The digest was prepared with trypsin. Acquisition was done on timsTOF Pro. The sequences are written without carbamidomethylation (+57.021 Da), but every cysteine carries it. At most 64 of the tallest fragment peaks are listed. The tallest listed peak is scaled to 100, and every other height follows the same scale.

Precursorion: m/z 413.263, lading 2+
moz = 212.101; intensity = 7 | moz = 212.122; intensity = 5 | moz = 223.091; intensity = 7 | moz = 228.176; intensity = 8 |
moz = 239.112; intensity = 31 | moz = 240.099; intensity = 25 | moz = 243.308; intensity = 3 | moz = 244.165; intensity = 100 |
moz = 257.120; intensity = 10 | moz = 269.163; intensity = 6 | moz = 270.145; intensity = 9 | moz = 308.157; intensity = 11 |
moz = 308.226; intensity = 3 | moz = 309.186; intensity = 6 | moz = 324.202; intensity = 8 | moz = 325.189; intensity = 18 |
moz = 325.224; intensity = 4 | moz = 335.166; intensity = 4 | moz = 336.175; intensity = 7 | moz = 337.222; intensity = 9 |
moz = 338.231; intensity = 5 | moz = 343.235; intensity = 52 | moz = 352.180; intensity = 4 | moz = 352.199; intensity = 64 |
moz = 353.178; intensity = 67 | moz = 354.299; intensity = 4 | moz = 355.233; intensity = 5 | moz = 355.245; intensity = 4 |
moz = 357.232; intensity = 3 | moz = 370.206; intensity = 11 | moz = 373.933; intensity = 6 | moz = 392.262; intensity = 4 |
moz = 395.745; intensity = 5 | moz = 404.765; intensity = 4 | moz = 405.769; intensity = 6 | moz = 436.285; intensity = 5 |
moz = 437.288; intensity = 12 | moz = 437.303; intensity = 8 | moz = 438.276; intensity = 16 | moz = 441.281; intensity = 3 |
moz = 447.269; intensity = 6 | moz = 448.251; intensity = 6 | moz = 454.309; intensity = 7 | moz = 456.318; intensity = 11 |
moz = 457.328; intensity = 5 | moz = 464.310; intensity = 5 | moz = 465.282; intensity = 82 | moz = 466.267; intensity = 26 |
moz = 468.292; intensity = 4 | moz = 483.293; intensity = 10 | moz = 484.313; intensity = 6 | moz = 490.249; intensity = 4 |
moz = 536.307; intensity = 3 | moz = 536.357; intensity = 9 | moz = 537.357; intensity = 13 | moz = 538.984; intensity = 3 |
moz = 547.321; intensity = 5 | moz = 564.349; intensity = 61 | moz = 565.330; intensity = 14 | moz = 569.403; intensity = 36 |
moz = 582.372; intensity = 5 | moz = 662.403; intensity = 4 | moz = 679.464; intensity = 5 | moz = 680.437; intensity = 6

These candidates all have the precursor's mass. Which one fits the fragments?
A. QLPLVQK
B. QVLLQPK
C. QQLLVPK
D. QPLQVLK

QQLLVPK, choice C. How many b and y ions match? 1 for A, 3 for B, 8 for C and 1 for D.

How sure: almost certain, 98%
Fragment matches: {"y2+": 244.165, "y3+": 343.235, "y4+": 456.318, "y5+": 569.403, "b2+": 257.120, "b3+": 370.206, "b4+": 483.293, "b5+": 582.372, "y3-H2O+": 325.224, "y6-NH3+": 680.437, "b2-H2O+": 239.112, "b2-NH3+": 240.099, "b3-H2O+": 352.199, "b3-NH3+": 353.178, "b4-H2O+": 465.282, "b4-NH3+": 466.267, "b5-H2O+": 564.349, "b5-NH3+": 565.330, "internal QLL": 355.233}